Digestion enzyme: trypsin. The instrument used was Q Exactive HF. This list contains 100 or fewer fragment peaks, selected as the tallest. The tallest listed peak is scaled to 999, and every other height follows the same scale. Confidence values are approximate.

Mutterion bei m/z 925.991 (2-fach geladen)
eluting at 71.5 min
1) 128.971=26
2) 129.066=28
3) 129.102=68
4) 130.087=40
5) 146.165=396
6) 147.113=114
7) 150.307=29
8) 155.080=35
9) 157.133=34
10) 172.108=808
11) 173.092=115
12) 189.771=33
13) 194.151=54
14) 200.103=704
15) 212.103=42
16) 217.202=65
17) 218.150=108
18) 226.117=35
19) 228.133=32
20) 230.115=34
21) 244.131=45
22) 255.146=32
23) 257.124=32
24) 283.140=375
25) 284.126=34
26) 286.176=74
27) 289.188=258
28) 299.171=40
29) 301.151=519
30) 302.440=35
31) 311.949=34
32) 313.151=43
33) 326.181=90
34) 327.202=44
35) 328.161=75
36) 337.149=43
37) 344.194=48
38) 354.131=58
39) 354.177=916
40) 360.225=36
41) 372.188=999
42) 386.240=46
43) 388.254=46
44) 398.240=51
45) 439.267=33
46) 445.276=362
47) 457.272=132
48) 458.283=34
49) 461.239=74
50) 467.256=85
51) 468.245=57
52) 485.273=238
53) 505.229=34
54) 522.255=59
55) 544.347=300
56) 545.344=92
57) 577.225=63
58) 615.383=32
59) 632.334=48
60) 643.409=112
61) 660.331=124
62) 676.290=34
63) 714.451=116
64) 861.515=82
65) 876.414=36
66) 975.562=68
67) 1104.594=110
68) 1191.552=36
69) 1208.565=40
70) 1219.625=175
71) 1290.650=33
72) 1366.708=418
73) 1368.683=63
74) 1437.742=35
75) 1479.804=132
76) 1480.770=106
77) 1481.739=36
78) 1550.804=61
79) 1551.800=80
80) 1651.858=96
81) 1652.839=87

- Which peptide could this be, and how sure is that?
    GATAIFDENFAVVGVAAKA [confident]

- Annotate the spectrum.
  {"129.066": "b2", "212.103": "b3-H2O", "218.150": "y2", "230.115": "b3", "283.140": "b4-H2O", "289.188": "y3", "301.151": "b4", "360.225": "y4", "615.383": "y7", "714.451": "y8", "1437.742": "y14", "1550.804": "y15", "1551.800": "y15 iso1"}

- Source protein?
  Large ribosomal subunit protein bL25 (rplY, A0A2Z6AW43), residues 166 to 184.

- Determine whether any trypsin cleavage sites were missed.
  Yes, 1: after K18.

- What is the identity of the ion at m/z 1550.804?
  You are looking at y15 at m/z 1550.804, which corresponds to the last 15 residues (IFDENFAVVGVAAKA), charge 1+.

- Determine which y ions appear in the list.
  y2, y3, y4, y7, y8, y14 and y15.